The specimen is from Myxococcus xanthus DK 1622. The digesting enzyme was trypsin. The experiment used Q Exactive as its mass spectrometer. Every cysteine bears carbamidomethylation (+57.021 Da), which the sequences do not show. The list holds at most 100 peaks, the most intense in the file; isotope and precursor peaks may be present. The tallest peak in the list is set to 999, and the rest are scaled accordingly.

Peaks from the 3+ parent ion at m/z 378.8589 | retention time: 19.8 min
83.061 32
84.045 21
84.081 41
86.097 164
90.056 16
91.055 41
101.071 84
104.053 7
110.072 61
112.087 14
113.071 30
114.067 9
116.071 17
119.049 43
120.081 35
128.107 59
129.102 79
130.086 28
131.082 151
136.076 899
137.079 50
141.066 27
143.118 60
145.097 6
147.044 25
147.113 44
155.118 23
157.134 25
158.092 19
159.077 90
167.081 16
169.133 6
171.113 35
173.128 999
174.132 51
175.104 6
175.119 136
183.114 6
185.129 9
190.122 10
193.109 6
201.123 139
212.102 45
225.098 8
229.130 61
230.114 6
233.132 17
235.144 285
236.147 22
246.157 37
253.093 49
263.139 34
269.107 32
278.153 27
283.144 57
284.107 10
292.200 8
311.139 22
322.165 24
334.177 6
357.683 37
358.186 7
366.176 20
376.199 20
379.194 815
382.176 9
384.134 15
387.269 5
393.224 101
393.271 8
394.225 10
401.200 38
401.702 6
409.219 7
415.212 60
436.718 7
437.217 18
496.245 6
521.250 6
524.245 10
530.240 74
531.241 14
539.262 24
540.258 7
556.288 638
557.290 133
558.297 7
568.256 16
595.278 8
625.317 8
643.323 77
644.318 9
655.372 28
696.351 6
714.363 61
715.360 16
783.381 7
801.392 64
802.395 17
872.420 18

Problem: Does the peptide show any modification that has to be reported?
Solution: None.

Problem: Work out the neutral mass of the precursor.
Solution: M = (m/z − 1.00728) × 3 = 1133.555 Da.

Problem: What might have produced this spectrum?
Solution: {"YVASALDHMK": "secure, 99%"}

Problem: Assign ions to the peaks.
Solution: immonium K-NH3 (84.081), immonium L/I (86.097), immonium M (104.053), immonium H (110.072), y1-H2O (129.102), y1-NH3 (130.086), immonium Y (136.076), immonium Y M+1 (137.079), y1 (147.113), ASA-H2O internal (212.102), ASA internal (230.114), a2 (235.144), a2 M+1 (236.147), b2 (263.139), y2 (278.153), y5++ (322.165), b3 (334.177), y6++ (357.683), y6++ M+1 (358.186), LDH internal (366.176), DHM internal (384.134), y7++ (401.200), y7++ M+1 (401.702), y3 (415.212), y8++ (436.718), ALDH internal (437.217), y4 (530.240), y4 M+1 (531.241), y5-H2O (625.317), y5 (643.323), y6-H2O (696.351), y6 (714.363), y6 M+1 (715.360), y7-H2O (783.381), y7 (801.392), y7 M+1 (802.395)